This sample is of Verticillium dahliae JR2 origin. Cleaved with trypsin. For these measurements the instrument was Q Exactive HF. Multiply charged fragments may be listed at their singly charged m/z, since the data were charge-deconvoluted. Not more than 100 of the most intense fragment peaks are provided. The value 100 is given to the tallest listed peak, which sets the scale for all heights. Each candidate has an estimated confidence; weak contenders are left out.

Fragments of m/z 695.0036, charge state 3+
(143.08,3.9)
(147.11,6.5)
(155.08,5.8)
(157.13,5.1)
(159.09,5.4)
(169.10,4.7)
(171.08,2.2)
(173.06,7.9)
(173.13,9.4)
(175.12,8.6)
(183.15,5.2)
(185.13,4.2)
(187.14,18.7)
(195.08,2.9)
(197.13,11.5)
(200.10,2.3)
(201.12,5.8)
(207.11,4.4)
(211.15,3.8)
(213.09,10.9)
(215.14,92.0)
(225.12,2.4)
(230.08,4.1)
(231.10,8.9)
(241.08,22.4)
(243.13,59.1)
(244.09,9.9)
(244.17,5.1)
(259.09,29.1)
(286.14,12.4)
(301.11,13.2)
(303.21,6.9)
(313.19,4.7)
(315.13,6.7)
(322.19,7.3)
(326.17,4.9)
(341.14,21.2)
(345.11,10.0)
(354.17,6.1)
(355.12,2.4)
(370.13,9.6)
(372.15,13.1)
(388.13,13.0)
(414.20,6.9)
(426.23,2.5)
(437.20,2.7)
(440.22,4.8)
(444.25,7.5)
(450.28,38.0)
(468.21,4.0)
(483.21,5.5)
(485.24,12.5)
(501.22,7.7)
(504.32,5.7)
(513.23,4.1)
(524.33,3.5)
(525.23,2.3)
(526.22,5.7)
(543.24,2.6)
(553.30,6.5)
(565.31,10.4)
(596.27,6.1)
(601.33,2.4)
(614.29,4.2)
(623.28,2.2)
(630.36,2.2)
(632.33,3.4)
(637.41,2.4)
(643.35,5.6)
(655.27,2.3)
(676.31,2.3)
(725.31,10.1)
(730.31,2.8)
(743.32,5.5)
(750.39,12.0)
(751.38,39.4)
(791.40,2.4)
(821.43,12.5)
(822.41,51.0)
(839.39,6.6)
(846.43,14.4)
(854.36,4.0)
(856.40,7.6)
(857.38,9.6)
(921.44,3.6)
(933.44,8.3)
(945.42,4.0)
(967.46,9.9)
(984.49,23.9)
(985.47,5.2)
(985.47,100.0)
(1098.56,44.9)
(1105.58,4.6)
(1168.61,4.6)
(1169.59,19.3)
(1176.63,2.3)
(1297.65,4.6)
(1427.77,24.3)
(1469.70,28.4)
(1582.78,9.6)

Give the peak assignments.
147.11 is y1 +K | 303.21 is y2 +R | 450.28 is y3 +F | 565.31 is y4 +N[+0.9840] | 751.38 is y6 +GE | 822.41 is y7 +A | 985.47 is y8 +Y | 1098.56 is y9 +I | 1169.59 is y10 +A | 1297.65 is y11 +Q | 1469.70 is y13 +GD | 1582.78 is y14 +L | 243.13 is b2 +IE | 501.22 is b4 +EE | 967.46 is y8-H2O | 225.12 is b2-H2O | 354.17 is b3-H2O | 483.21 is b4-H2O | 215.14 is a2 | 157.13 is int. AI-CO | 173.06 is int. GD | 185.13 is int. AI | 200.10 is int. QA | 231.10 is int. EE-CO | 241.08 is int. EE-H2O | 244.09 is int. DQ | 259.09 is int. EE | 286.14 is int. LGD | 301.11 is int. GDQ | 313.19 is int. QAI | 315.13 is int. DQA | 370.13 is int. EEE-H2O | 372.15 is int. GDQA | 388.13 is int. EEE | 414.20 is int. LGDQ

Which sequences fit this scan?
IEEELGDQAIYAGEN[+0.9840]FRK
Certainty: confident, 99%

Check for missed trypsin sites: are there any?
After R17; 1 in total.